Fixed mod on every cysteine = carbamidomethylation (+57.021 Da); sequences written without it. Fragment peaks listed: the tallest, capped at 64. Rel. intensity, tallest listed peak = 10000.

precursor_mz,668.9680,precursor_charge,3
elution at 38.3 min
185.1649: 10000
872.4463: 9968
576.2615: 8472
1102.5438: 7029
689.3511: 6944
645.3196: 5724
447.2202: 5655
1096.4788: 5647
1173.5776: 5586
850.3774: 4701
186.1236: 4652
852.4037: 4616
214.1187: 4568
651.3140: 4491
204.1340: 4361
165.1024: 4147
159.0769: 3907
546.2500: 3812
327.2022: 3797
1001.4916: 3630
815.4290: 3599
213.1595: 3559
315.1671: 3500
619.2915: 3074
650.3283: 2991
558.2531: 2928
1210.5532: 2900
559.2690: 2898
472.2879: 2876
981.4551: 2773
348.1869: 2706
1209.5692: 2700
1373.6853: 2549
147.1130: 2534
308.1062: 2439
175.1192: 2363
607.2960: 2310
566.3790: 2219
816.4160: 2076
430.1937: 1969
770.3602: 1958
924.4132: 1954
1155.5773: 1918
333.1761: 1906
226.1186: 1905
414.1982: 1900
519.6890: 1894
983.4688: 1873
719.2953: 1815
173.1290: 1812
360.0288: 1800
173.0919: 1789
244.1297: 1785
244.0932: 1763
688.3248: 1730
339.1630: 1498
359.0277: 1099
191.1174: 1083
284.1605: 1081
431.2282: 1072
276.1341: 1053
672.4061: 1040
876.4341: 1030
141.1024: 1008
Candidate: SAFCSDKLDEYLENEGK 99%
Mods: only the fixed ones | Cleavages seen: 13 of 16 | Species: Homo sapiens | Precursor neutral mass: 2003.882 Da | Residues the ladder does not order: S1-A2, S5-K7
Peak annotations:
y1 147.1130
b2 159.0769
y2-H2O 186.1236
y2 204.1340
y3-H2O 315.1671
y3 333.1761
y4-NH3 430.1937
y4 447.2202
y5-H2O 558.2531
y5 576.2615
y6 689.3511
y13(2+) 770.3602
y14(2+) 850.3774
y7 852.4037
y8 981.4551
y9 1096.4788
y10 1209.5692

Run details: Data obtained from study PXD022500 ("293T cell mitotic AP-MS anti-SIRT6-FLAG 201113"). The biological material was derived from Homo sapiens. Protein cleavage by trypsin. Recorded with HCD fragmentation (instrument: Q Exactive HF).